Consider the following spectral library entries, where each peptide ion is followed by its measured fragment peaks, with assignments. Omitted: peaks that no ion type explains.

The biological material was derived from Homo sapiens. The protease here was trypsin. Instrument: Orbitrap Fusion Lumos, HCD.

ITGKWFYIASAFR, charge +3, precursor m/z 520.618
[551.294,100%][y5]  [896.468,67%][b7]  [480.258,46%][y4]  [664.378,43%][y6]  [724.383,25%][y12(2+) iso1]  [1160.588,24%][y9]  [136.076,21%][imm(Y)]  [723.880,21%][y12(2+)]
[187.144,20%][a2]  [827.439,18%][y7]
Conf.: near certain

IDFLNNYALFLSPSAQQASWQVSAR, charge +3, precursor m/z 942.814
[1415.709,100%][y13]  [708.857,94%][y13(2+) iso1]  [833.428,66%][y7]  [904.466,66%][y8]  [1064.545,57%][b9]  [708.356,56%][y13(2+)]  [1032.523,56%][y9]  [1160.583,55%][y10]
[333.189,52%][y3]  [1211.605,43%][b10]  [751.872,43%][y14(2+)]  [1318.643,38%][y12]  [1194.581,36%][b10-NH3]  [746.395,34%][y6]  [175.119,25%][y1]  [376.189,22%][b3]
[201.125,20%][a2]
Conf.: near certain